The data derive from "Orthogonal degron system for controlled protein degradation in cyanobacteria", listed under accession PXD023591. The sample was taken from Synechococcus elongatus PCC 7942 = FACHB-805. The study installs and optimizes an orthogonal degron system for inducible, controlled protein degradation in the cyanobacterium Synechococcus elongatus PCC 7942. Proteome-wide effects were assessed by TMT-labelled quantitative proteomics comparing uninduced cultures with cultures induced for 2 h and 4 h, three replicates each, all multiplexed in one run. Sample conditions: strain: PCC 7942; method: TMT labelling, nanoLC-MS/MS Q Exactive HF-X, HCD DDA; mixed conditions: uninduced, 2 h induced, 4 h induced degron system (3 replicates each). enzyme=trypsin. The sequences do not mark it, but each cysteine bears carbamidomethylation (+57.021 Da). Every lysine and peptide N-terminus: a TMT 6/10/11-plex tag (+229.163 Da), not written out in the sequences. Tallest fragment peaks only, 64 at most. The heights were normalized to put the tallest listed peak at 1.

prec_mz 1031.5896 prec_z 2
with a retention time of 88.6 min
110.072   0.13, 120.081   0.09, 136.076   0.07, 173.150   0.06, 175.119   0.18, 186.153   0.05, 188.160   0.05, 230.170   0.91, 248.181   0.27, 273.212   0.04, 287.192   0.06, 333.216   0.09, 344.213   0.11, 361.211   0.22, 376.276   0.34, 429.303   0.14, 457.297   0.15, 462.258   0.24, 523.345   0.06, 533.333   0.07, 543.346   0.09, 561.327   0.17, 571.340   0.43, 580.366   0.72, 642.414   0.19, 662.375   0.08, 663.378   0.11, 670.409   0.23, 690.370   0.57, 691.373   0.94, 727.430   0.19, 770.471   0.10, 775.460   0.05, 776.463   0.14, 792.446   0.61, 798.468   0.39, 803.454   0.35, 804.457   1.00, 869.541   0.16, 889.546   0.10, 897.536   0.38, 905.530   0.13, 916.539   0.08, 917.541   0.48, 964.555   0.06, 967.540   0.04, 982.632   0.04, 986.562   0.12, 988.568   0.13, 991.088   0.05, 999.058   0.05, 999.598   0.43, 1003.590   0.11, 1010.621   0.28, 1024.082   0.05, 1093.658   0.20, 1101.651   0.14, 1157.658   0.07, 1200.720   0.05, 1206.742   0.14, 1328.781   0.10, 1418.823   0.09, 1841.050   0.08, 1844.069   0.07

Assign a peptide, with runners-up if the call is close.
GGLNVGAVLM(+15.99)LPDGFK
Estimated confidence: firm

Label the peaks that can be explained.
120.081 (F immonium) | 230.170 (tag ion) | 287.192 (b(1)) | 344.213 (b(2)) | 376.276 (y(1)) | 429.303 (a(3)) | 457.297 (b(3)) | 523.345 (y(2)) | 543.346 (a(4)) | 571.340 (b(4)) | 580.366 (y(3)) | 642.414 (a(5)) | 670.409 (b(5)) | 727.430 (b(6)) | 770.471 (a(7)) | 792.446 (y(5)) | 798.468 (b(7)) | 803.454 (y(13)++) | 869.541 (a(8)) | 897.536 (b(8)) | 905.530 (y(6)) | 982.632 (a(9)) | 988.568 (y(7)-CH4SO) | 999.598 (p-CH4SO++) | 1010.621 (b(9)) | 1093.658 (b(10)-CH4SO) | 1101.651 (y(8)-CH4SO) | 1157.658 (b(10)) | 1200.720 (y(9)-CH4SO) | 1206.742 (b(11)-CH4SO) | 1328.781 (y(11)-CH4SO) | 1418.823 (b(13)-CH4SO)

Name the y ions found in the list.
y1, y2, y3, y5, y6 and y13.

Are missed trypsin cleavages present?
No site was missed.

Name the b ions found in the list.
b1, b2, b3, b4, b5, b6, b7, b8, b9 and b10.

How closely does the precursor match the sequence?
Expected m/z 1031.5922; deviation -2.5 ppm.